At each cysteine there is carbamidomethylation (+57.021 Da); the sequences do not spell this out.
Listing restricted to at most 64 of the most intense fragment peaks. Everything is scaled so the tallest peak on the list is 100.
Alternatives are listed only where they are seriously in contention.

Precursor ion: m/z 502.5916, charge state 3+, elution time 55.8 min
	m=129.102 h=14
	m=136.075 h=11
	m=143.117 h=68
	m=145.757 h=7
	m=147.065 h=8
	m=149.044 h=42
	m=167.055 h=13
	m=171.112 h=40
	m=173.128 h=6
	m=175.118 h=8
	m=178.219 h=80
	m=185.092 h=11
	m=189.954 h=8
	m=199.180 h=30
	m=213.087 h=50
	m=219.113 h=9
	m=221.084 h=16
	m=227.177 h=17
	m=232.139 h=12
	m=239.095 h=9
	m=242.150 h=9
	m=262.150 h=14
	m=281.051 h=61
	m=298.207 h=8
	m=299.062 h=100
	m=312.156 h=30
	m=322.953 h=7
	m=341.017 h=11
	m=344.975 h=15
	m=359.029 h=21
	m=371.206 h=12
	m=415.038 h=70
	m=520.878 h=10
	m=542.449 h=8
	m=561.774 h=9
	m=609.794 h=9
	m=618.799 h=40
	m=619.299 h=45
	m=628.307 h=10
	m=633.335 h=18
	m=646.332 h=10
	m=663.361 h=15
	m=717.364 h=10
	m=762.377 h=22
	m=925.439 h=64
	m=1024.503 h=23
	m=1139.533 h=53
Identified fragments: y(1) 175.118, y(2) 262.150, y(4) 633.335, y(5) 762.377, y(6) 925.439, y(7) 1024.503, y(8) 1139.533, y(9)++ 618.799, b(2) 171.112, y(9)-H2O++ 609.794, a(2) 143.117, internal VPD 312.156, immonium Y 136.075, y(9)++ iso1 619.299
Proposed peptide: GIVPDVYEK[GG]ESR
Estimated probability: 0.99
PTMs: a diglycine remnant of ubiquitin on K9
Chemical formula: C65H104N18O23
Precursor error: +0.5 ppm
Explained intensity: 38%
Bonds covered: 9 of 11
Source protein: Dual specificity protein phosphatase 14 (DUSP14, O95147)
Position in protein: 179-190
Species: Homo sapiens
Precursor neutral mass: 1504.753 Da
Cleavage: one end was not made by the enzyme
Residues the ladder does not order: G1-I2, K9-E10

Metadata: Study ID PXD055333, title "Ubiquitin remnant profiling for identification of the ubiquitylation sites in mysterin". Species sampled: Homo sapiens. Conditions of this sample: strain: HEK293T; material: cells; genotype: mysterin RING finger and RZ finger mutant (H4014N/H4509A) overexpression; extract: K-ε-GG ubiquitin remnant peptide enrichment. Enzyme: trypsin. Mass spectrometer Orbitrap Fusion Lumos, fragmentation HCD.